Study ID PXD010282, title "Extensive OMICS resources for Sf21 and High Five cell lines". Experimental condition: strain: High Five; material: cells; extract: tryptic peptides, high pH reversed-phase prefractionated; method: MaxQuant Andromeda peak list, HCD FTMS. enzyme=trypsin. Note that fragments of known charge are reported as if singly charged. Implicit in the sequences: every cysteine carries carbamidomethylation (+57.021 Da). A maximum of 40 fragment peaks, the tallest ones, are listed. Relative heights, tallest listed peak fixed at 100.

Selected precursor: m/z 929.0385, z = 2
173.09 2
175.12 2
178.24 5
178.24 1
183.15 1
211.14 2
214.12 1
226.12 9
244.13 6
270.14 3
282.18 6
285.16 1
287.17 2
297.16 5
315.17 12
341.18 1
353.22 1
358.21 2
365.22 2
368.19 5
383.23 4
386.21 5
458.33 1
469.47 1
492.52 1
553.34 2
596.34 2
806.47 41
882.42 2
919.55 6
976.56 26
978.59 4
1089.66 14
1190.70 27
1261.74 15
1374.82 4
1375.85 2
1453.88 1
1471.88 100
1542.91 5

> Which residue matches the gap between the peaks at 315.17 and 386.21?
With a residue mass of 71.04, alanine (A) matches the gap of 71.04.

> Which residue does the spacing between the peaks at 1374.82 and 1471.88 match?
Gap: 97.06 | Match: proline (P) | Residue mass: 97.05

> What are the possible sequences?
1. ATAAAPLATLGLPHNAVLR: 99%

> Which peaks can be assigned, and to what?
b2 173.09, y1 175.12, internal PL-CO 183.15, internal PL 211.14, internal AAA 214.12, b3-H2O 226.12, b3 244.13, internal APL 282.18, internal NAV 285.16, a4 287.17, b4-H2O 297.16, b4 315.17, internal AAPL 353.22, a5 358.21, b5-H2O 368.19, internal PLAT 383.23, b5 386.21, internal PLATLG 553.34, b7 596.34, y7 806.47, y8 919.55, y9 976.56, y10 1089.66, y11 1190.70, y12 1261.74, y13 1374.82, y14-H2O 1453.88, y14 1471.88, y15 1542.91

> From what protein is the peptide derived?
FAS-associated factor 1 isoform X1 (LOC113502954, A0A7E5WIJ1, Trichoplusia ni), residues 147 to 165.

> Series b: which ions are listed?
b2, b3, b4, b5 and b7.